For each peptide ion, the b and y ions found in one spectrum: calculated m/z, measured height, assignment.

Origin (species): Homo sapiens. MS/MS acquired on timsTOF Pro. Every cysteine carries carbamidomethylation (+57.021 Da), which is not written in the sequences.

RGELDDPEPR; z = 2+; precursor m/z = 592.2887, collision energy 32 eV
272.172	65	y2+
343.172	27	b3+
498.267	100	y4+
571.283	28	b5+
613.294	61	y5+
686.310	90	b6+
728.321	28	y6+
783.363	6	b7+
912.406	40	b8+
1027.469	13	y9+

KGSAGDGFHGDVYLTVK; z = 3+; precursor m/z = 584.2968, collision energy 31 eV
347.229	21	y3+
460.313	38	y4+
515.223	15	b11++
516.280	66	y9++
564.757	62	b12++
573.263	7	b7+
589.814	73	y10++
618.325	100	y11++
646.289	36	b13++
675.838	15	y12++
704.349	35	y13++
720.331	42	b8+
739.867	21	y14++
894.493	23	y8+

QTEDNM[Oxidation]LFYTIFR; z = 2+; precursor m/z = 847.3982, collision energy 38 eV
230.114	15	b2+
322.187	44	y2+
435.271	28	y3+
474.183	33	b4+
536.319	36	y4+
588.226	14	b5+
699.382	100	y5+
846.451	38	y6+
848.345	14	b7+
959.535	31	y7+
1106.570	26	y8+
1464.683	25	y11+

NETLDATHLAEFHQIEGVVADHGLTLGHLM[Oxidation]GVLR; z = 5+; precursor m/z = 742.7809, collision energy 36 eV
244.093	100	b2+
345.140	24	b3+
421.239	42	y7++
444.293	45	y4+
449.750	75	y8++
498.243	51	b9++
506.292	17	y9++
556.816	46	y10++
573.251	61	b5+
591.328	62	y5+
598.283	21	b11++
613.358	17	y11++
641.869	16	y12++
644.289	23	b6+
704.412	39	y6+
710.398	32	y13++
740.347	30	b13++
767.912	82	y14++
804.376	55	b14++
841.471	45	y7+
852.964	33	y16++
882.395	17	b8+
898.493	31	y8+
925.439	34	b16++
931.009	47	y18++
953.950	32	b17++
995.479	27	b9+
995.531	38	y19++
1003.484	31	b18++
1011.577	55	y9+
1052.073	26	y20++
1112.625	15	y10+
1146.051	23	b21++
1195.559	6	b11+
1342.627	33	b12+

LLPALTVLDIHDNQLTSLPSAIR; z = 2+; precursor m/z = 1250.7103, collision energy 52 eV
359.240	94	y3+
395.265	100	b4+
446.272	60	y4+
508.349	76	b5+
543.325	52	y5+
609.397	52	b6+
656.409	59	y6+
708.465	67	b7+
743.441	64	y7+
821.549	76	b8+
844.489	93	y8+
936.576	63	b9+
957.573	30	y9+
1049.661	62	b10+
1186.719	13	b11+
1199.674	22	y11+
1301.746	29	b12+
1314.701	26	y12+
1451.760	63	y13+

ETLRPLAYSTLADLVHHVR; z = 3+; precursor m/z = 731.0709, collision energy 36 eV
231.098	38	b2+
274.187	16	y2+
274.656	57	y4++
324.190	57	y5++
380.732	41	y6++
391.232	16	b7++
411.246	100	y3+
438.246	18	y7++
472.764	52	b8++
473.764	54	y8++
500.283	56	b4+
516.280	33	b9++
530.307	28	y9++
548.305	50	y4+
580.830	40	y10++
647.374	68	y5+
658.864	23	b12++
710.420	36	b6+
716.378	41	b13++
760.458	83	y6+
781.457	62	b7+
822.454	30	b15++
846.465	44	y15++
875.485	38	y7+
890.983	19	b16++
924.516	16	y16++
944.520	11	b8+
946.522	83	y8+
959.513	36	b17++
981.058	24	y17++
1009.047	36	b18++
1031.552	22	b9+
1031.581	18	y18++
1059.606	11	y9+
1132.600	21	b10+
1160.653	12	y10+
1245.684	20	b11+
1247.686	11	y11+
1316.721	21	b12+

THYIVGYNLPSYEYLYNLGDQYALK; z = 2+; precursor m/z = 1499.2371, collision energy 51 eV
331.234	52	y3+
402.177	40	b3+
515.261	73	b4+
614.330	57	b5+
622.356	68	y5+
671.351	100	b6+
794.404	80	y7+
834.414	78	b7+
948.457	80	b8+
1021.531	67	y9+
1061.542	38	b9+

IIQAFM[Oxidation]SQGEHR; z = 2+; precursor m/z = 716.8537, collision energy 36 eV
312.178	57	y2+
355.234	78	b3+
426.271	83	b4+
498.242	12	y4+
573.340	46	b5+
626.300	39	y5+
713.333	100	y6+
720.375	52	b6+
807.407	61	b7+
860.368	50	y7+
935.466	16	b8+
1007.436	24	y8+
1078.474	28	y9+
1206.532	53	y10+
1258.589	58	b11+

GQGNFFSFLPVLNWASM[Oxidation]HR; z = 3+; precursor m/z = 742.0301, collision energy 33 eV
402.185	46	y6++
459.206	7	y7++
504.220	60	b5+
546.245	34	y4+
613.809	100	y10++
617.282	43	y5+
651.289	33	b6+
670.351	25	y11++
738.321	29	b7+
803.362	46	y6+
860.935	43	y14++
917.405	36	y7+
934.469	50	y15++
1020.001	17	y17++
1030.489	45	y8+
1129.557	40	y9+
1226.610	15	y10+